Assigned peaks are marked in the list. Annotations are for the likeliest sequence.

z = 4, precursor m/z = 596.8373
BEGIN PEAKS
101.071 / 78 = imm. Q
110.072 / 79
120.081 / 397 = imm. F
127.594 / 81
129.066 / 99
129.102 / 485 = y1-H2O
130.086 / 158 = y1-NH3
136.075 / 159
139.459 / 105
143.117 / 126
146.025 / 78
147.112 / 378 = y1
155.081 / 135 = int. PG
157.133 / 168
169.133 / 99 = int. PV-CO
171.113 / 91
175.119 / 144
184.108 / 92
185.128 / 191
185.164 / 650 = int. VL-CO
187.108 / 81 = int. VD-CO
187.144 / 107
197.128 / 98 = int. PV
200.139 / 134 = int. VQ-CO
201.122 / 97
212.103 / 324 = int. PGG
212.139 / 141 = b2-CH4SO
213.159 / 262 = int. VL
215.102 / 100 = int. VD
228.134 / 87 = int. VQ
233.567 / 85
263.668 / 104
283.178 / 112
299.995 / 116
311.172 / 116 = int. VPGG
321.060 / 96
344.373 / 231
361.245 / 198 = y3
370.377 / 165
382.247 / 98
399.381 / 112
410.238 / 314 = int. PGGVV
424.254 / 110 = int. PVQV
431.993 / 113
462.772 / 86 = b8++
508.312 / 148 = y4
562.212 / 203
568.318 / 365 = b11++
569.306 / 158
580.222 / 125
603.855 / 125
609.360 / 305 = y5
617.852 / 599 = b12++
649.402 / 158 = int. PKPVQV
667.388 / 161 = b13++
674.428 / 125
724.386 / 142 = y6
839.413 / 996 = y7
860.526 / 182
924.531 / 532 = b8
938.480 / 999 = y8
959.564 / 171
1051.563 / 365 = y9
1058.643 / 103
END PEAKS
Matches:
1. M[Oxidation]KPKPVQVPGGVVLVDDTFTIK | confident
Molecular formula: C109H182N26O31S
Theoretical neutral mass: 2383.3185 Da
Explained intensity: 69%
Backbone bonds with an ion: 11 of 21
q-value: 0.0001
Source protein: DNA polymerase (2, P03680)
Precursor neutral mass: 2383.320 Da

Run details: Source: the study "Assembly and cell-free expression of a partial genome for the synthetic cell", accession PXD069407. Conditions of this sample: material: cell-free expression reaction (PURE system); time: 16 h at 37 °C; extract: tryptic digest. Digestion: trypsin. Measurements were performed with Q Exactive as the instrument.